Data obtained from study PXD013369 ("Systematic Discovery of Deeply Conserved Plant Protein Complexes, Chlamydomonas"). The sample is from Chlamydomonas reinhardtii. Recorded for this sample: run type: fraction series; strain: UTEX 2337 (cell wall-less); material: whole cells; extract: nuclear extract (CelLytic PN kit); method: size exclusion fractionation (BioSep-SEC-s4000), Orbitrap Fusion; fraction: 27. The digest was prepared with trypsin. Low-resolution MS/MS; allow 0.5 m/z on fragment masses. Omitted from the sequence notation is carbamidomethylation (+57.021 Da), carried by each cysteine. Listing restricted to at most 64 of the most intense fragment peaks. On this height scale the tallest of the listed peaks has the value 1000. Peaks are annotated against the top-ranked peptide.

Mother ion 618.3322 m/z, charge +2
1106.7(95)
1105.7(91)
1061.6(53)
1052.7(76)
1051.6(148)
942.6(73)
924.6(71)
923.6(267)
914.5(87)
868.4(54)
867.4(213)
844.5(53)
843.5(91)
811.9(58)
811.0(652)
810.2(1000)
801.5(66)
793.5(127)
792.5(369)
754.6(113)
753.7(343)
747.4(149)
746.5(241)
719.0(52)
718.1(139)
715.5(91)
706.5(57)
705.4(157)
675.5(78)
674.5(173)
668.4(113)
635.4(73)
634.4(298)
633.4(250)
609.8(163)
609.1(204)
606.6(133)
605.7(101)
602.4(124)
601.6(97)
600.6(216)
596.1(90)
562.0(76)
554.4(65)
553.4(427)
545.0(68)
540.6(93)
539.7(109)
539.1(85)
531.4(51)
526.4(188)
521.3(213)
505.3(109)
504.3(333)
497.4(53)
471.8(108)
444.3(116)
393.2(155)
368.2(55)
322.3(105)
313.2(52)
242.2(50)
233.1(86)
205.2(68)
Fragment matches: 322.3 (y2) | 393.2 (y3) | 521.3 (y4) | 634.4 (y5) | 705.4 (y6) | 792.5 (y7) | 923.6 (y8) | 1051.6 (y10) | 526.4 (y10^2) | 562.0 (y11^2) | 242.2 (b3) | 313.2 (b4) | 444.3 (b5) | 531.4 (b6) | 602.4 (b7) | 715.5 (b8) | 843.5 (b9) | 914.5 (b10) | 1061.6 (b11) | 504.3 (y4-NH3) | 505.3 (y4-NH3 iso1) | 635.4 (y5 iso1) | 706.5 (y6 iso1) | 793.5 (y7 iso1) | 844.5 (b9 iso1) | 924.6 (y8 iso1) | 1052.7 (y10 iso1)
Leading candidate: LAGAMSALQAFR (confident, 99%)
Modifications: none; Calculated mass: 1234.6492 Da; Precursor error: +0.5 ppm; Intensity explained: 37%; Cleavages seen: 11 of 11; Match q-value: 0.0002; Protein: U3 small nucleolar RNA-associated protein 22 (CHLRE_07g332800v5, A0A2K3DK03); Residues: 459-470; Observed mass: 1234.650 Da